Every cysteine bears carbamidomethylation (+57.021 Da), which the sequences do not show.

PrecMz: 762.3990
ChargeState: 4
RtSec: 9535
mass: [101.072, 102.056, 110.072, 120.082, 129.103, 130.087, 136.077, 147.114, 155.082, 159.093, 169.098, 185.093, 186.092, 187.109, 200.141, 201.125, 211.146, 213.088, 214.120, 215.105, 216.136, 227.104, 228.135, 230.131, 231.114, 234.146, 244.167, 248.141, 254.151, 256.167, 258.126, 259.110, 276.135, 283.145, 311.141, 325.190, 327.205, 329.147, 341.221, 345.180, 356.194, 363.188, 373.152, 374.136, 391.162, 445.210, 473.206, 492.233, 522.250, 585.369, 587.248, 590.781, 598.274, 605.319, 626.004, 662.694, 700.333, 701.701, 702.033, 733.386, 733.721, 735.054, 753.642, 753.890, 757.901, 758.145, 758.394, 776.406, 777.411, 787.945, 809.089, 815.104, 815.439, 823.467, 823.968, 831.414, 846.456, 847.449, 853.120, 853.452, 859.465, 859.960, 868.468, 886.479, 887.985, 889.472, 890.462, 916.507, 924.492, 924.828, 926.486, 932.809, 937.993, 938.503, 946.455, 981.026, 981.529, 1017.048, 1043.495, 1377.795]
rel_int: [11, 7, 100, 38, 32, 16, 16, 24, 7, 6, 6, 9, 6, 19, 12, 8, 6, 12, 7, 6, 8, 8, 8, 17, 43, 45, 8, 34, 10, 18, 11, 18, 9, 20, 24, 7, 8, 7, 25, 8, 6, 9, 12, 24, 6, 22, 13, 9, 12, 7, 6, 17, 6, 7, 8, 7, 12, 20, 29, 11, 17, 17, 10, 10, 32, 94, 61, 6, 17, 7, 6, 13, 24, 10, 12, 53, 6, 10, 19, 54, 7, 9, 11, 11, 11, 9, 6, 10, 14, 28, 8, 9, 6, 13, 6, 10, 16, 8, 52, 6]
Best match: QFDVNLQVPDRAVLGTIHPDPEIEESK
Confidence in the match: 0.99
Mods: none
Formula: C134H212N36O45
Error: +8.6 ppm
Matched intensity: 71%
From protein: Transport and Golgi organization protein 1 homolog (MIA3, Q5JRA6)
Species: Homo sapiens
Fragment annotation:
| m/z | ion |
|---|---|
| 101.072 | a1 |
| 102.056 | Imm-E |
| 110.072 | Imm-H |
| 120.082 | Imm-F |
| 129.103 | y1-18 |
| 130.087 | y1-17 |
| 147.114 | y1 |
| 185.093 | PD-28 internal |
| 187.109 | DV-28 internal |
| 200.141 | NL-28 internal |
| 213.088 | PD internal |
| 214.120 | VN internal |
| 215.105 | DV internal |
| 216.136 | y2-18 |
| 227.104 | PE internal |
| 228.135 | NL internal |
| 234.146 | y2 |
| 248.141 | a2 |
| 258.126 | b2-18 |
| 259.110 | b2-17 |
| 276.135 | b2 |
| 325.190 | QVP internal |
| 327.205 | VNL internal |
| 329.147 | DVN internal |
| 341.221 | LQV internal |
| 345.180 | y3-18 |
| 356.194 | NLQ internal |
| 363.188 | y3 |
| 373.152 | b3-18 |
| 374.136 | b3-17 |
| 391.162 | b3 |
| 473.206 | b4-17 |
| 492.233 | y4 |
| 522.250 | y9^2+ |
| 587.248 | b5-17 |
| 590.781 | y10^2+ |
| 598.274 | PEIEE internal |
| 605.319 | y5 |
| 700.333 | b6-17 |
| 701.701 | y19^3+ |
| 702.033 | y19^3+ isotope |
| 733.386 | b13-17^2+ |
| 757.901 | parent-18^4+ |
| 758.145 | parent-17^4+ |
| 758.394 | parent-17^4+ isotope |
| 777.411 | y21^3+ |
| 815.104 | y22^3+ |
| 815.439 | y22^3+ isotope |
| 831.414 | y7 |
| 853.120 | y23^3+ |
| 853.452 | y23^3+ isotope |
| 868.468 | b16-18^2+ |
| 924.492 | y25^3+ |
| 924.828 | y25^3+ isotope |
| 926.486 | b8-18 |
| 1043.495 | y9 |

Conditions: Sample organism: Homo sapiens. Sample conditions: method: Q Exactive, LC-MS/MS. Digestion: trypsin. Fragmentation type: HCD.